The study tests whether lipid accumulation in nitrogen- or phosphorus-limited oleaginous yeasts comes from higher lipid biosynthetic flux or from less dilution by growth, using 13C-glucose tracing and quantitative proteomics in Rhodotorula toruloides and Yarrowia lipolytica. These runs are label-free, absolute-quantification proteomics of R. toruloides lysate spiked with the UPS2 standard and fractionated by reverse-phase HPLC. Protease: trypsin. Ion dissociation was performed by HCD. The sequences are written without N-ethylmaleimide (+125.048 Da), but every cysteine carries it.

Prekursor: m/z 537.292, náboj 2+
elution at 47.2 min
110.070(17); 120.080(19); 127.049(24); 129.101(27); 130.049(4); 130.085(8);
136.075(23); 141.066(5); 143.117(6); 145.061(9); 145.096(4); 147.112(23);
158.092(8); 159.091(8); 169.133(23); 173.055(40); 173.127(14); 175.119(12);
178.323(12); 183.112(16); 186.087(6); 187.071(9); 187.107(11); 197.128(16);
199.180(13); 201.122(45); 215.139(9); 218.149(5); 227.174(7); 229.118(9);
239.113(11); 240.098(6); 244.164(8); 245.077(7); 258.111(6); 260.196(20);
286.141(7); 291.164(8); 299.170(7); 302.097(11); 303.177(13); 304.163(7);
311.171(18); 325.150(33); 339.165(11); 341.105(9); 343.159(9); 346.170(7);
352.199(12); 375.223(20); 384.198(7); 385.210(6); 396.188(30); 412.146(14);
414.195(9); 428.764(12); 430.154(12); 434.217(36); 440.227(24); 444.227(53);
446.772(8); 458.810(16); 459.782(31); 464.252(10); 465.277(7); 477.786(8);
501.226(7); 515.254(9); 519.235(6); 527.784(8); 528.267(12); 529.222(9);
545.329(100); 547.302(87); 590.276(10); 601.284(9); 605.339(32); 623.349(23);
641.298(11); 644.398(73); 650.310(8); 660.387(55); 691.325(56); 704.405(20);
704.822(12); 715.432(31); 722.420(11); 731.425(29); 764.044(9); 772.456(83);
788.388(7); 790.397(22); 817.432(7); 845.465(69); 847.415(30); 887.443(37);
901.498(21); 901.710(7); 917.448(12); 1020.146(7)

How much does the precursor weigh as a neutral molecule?
In daltons, 1072.569, from (m/z − 1.00728) × 2.

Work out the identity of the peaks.
y1: 175.12
y2: 303.18
y3: 434.22
y4: 547.30
y5: 660.39
y6: 731.43
y7: 845.47
b2: 229.12
b3: 343.16
b4: 414.20
y1-NH3: 158.09
y8-NH3^2+: 464.25
b3-H2O: 325.15
b4-H2O: 396.19
a2: 201.12
int NAI: 299.17

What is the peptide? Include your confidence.
1. EVNAILMQR, probability 99%
Another precursor seems to contribute: GDEGAVGLDLK, 2+, precursor 537.28. Ions: y1 147.11, b2 173.06, y2 260.20, b3 302.10, y3 375.22, b5 430.15, b6 529.22, y5 545.33, y6 644.40, y7 715.43, y8 772.46, y9 901.50